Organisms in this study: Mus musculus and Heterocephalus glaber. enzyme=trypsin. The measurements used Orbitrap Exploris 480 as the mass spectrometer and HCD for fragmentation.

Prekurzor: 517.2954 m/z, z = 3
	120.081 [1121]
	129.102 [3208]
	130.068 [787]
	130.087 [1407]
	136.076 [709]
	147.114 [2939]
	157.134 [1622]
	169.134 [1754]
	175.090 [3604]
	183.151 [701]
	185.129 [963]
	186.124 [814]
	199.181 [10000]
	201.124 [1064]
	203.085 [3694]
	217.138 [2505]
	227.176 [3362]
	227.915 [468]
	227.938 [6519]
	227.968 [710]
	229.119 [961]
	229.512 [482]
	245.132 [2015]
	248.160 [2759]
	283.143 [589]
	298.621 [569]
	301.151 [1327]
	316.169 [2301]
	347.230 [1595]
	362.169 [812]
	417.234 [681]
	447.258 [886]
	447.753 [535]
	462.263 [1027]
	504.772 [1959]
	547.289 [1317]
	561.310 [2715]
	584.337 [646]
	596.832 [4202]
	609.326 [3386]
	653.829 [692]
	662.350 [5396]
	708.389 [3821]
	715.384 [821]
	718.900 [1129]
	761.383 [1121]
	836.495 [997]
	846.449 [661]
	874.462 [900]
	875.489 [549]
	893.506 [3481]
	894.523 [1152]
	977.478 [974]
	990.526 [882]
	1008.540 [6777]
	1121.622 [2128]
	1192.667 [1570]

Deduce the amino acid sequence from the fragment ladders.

Precursor m/z 517.2954 at 3+ works out to 1548.864 Da neutral mass.

Start at 19.018 (water plus a proton) and follow the y series from the C-terminus:
y1 147.114: +128.096 = K
y2 248.160: +101.046 = T
y3 347.230: +99.070 = V
y4 462.263: +115.033 = D
y5 609.326: +147.063 = F
y6 708.389: +99.063 = V
y7 836.495: +128.106 = K
y8 893.506: +57.011 = G
y9 1008.540: +115.034 = possibly D
y10 1121.622: +113.082 = L/I
y11 1192.667: +71.045 = A
Subtracting the last y ion from MH+: 357.20 = a gap that this step does not resolve

Result: <gap 357.20>AL<gap 115.034>GKVFDVTK, incomplete where a mass is shown. Mass does not tell L from I, so L stands for either.

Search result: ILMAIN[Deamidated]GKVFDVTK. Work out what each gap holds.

Gap 357.20 -> ILM (357.209)
Gap 115.034 -> N[Deamidated] (115.027)
The peptide's calculated mass is 1548.859 Da.

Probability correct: 99%
Marked peaks: 147.114 (y1), 248.160 (y2), 347.230 (y3), 462.263 (y4), 609.326 (y5), 708.389 (y6), 836.495 (y7), 893.506 (y8), 447.258 (y8++), 1008.540 (y9), 504.772 (y9++), 1121.622 (y10), 561.310 (y10++), 1192.667 (y11), 596.832 (y11++), 662.350 (y12++), 718.900 (y13++), 227.176 (b2), 129.102 (y1-H2O), 130.087 (y1-NH3), 875.489 (y8-H2O), 990.526 (y9-H2O), 653.829 (y12-NH3++), 199.181 (a2), 157.134 (int AI-CO), 175.090 (int MA-CO), 185.129 (int AI), 186.124 (int GK), 201.124 (int VT), 203.085 (int MA), 217.138 (int LM-CO), 229.119 (int IN[Deamidated]), 245.132 (int LM), 301.151 (int N[Deamidated]GK), 316.169 (int LMA), 362.169 (int VFD), 120.081 (Imm-F)